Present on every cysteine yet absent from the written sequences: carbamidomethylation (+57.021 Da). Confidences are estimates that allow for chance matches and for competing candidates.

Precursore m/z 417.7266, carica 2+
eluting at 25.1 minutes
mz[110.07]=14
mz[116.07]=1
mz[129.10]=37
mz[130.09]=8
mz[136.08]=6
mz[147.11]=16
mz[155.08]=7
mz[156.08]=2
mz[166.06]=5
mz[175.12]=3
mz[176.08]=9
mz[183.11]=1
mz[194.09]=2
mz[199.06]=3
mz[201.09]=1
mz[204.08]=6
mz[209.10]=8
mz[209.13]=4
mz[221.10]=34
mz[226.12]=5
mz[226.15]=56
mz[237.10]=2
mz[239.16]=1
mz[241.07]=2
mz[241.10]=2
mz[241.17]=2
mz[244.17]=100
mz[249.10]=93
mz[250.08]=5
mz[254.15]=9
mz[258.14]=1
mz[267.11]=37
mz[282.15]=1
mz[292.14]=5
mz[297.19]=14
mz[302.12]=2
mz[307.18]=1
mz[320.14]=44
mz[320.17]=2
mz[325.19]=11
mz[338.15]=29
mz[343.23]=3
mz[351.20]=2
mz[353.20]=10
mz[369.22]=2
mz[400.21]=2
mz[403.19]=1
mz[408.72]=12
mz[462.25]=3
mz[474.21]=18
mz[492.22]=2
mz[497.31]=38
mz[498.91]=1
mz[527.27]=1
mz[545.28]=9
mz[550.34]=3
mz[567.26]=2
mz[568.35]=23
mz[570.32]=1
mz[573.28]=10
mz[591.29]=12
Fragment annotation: 147.11 y1, 244.17 y2, 343.23 y3, 497.31 y5, 568.35 y6, 353.20 y7++, 267.11 b2, 338.15 b3, 492.22 b5, 591.29 b6, 129.10 y1-H2O, 130.09 y1-NH3, 226.15 y2-H2O, 249.10 b2-H2O, 320.14 b3-H2O, 474.21 b5-H2O, 573.28 b6-H2O, 408.72 parent-H2O++, 155.08 PG internal, 209.10 HA internal, 226.12 APG internal, 254.15 PGV internal, 325.19 APGV internal, 351.20 PGVP internal, 110.07 Imm-H
Best match: EHAPGVPK - 99%
PTMs: none; Cleavages seen: 6 of 7; Order not shown by the fragments: P4-G5

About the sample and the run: Species sampled: Homo sapiens. Fragment ions were generated by HCD.